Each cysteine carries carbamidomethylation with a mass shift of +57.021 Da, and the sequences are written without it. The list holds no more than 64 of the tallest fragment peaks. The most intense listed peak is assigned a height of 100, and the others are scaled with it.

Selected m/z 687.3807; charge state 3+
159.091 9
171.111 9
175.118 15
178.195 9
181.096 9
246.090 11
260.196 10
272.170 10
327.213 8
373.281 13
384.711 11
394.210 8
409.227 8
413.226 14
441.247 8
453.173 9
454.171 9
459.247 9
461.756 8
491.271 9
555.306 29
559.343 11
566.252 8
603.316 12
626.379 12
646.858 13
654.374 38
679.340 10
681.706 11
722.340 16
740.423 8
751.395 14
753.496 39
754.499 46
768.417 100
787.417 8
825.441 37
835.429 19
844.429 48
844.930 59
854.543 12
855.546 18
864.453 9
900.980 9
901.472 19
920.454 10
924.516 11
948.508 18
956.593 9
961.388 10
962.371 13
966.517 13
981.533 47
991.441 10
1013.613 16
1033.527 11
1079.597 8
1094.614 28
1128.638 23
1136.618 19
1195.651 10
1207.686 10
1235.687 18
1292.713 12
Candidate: VRAPMVNPTLGVHEADLLK (prob. 99%)
Molecular formula: C91H154N26O26S
Precursor mass error: -2.2 ppm
Backbone bonds with an ion: 12 of 18
Taxon: Homo sapiens
Observed mass: 2059.120 Da
Order not shown by the fragments: V1-A3, P4-M5, H13-E14, A15-D16, L18-K19
Peak labels:
159.091 9 ?
171.111 9 LG internal
175.118 15 ?
178.195 9 ?
181.096 9 ?
246.090 11 ?
260.196 10 y2
272.170 10 ?
327.213 8 b3
373.281 13 y3
384.711 11 b7 2+
394.210 8 ?
409.227 8 ?
413.226 14 y7 2+
441.247 8 ?
453.173 9 HEAD internal
454.171 9 ?
459.247 9 ?
461.756 8 ?
491.271 9 y9 2+
555.306 29 b5
559.343 11 y5
566.252 8 ?
603.316 12 ?
626.379 12 a6
646.858 13 y12 2+
654.374 38 b6
679.340 10 ?
681.706 11 precursor-NH3 3+
722.340 16 ?
740.423 8 a7
751.395 14 b14 2+
753.496 39 ?
754.499 46 ?
768.417 100 b7
787.417 8 ?
825.441 37 y7
835.429 19 b16-H2O 2+
844.429 48 b16 2+
844.930 59 b16 2+ isotope
854.543 12 ?
855.546 18 ?
864.453 9 ?
900.980 9 b17 2+
901.472 19 ?
920.454 10 ?
924.516 11 y8
948.508 18 b9-H2O
956.593 9 ?
961.388 10 ?
962.371 13 ?
966.517 13 b9
981.533 47 y9
991.441 10 ?
1013.613 16 ?
1033.527 11 ?
1079.597 8 b10
1094.614 28 y10
1128.638 23 ?
1136.618 19 b11
1195.651 10 y11
1207.686 10 a12
1235.687 18 b12
1292.713 12 y12

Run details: The analysed material came from Homo sapiens. Protease for the digest: trypsin. Spectrometer: Orbitrap Fusion Lumos.